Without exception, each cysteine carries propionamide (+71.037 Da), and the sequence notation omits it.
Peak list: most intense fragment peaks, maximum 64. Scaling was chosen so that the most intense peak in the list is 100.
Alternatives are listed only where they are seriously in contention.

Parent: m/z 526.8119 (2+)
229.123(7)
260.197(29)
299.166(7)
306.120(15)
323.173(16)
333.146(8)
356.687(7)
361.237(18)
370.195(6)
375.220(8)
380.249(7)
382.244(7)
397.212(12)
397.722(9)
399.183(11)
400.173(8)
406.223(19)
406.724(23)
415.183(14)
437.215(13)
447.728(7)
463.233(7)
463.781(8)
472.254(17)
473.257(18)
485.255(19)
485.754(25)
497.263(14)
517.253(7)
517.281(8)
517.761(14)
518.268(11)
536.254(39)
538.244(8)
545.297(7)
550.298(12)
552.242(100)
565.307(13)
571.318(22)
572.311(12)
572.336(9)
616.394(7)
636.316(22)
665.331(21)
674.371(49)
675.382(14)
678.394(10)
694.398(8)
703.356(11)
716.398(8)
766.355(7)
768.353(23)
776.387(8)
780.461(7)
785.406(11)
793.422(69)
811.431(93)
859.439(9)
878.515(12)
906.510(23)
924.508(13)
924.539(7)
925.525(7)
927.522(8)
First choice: KIHGEIDIK
Assignment confidence: secure, 99%
PTMs: none
Calculated monoisotopic mass: 1051.6026 Da
Precursor error: +6.3 ppm
Intensity explained: 38%
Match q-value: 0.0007
Organism: Homo sapiens
Measured neutral mass: 1051.609 Da
Matched peaks:
229.123(7) (n/a)
260.197(29) (y2)
299.166(7) (n/a)
306.120(15) (n/a)
323.173(16) (n/a)
333.146(8) (n/a)
356.687(7) (n/a)
361.237(18) (b3-H2O)
370.195(6) (n/a)
375.220(8) (y3)
380.249(7) (n/a)
382.244(7) (n/a)
397.212(12) (b7^2)
397.722(9) (n/a)
399.183(11) (n/a)
400.173(8) (n/a)
406.223(19) (y7^2)
406.724(23) (n/a)
415.183(14) (int(GEID))
437.215(13) (int(IHGE))
447.728(7) (n/a)
463.233(7) (n/a)
463.781(8) (n/a)
472.254(17) (n/a)
473.257(18) (n/a)
485.255(19) (n/a)
485.754(25) (n/a)
497.263(14) (n/a)
517.253(7) (n/a)
517.281(8) (n/a)
517.761(14) (n/a)
518.268(11) (n/a)
536.254(39) (n/a)
538.244(8) (n/a)
545.297(7) (n/a)
550.298(12) (n/a)
552.242(100) (n/a)
565.307(13) (b5)
571.318(22) (n/a)
572.311(12) (n/a)
572.336(9) (n/a)
616.394(7) (n/a)
636.316(22) (n/a)
665.331(21) (n/a)
674.371(49) (y6)
675.382(14) (n/a)
678.394(10) (b6)
694.398(8) (n/a)
703.356(11) (n/a)
716.398(8) (n/a)
766.355(7) (n/a)
768.353(23) (n/a)
776.387(8) (b7-NH3)
780.461(7) (n/a)
785.406(11) (n/a)
793.422(69) (b7)
811.431(93) (y7)
859.439(9) (n/a)
878.515(12) (a8)
906.510(23) (b8)
924.508(13) (y8)
924.539(7) (n/a)
925.525(7) (n/a)
927.522(8) (n/a)

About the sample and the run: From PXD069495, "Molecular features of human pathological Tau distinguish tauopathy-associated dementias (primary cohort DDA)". The sample was taken from Homo sapiens. The sample: material: cerebral cortex; clinical group: Alzheimer disease; extract: sarkosyl-insoluble fraction. The peptides result from digestion with trypsin. Acquired on timsTOF Pro.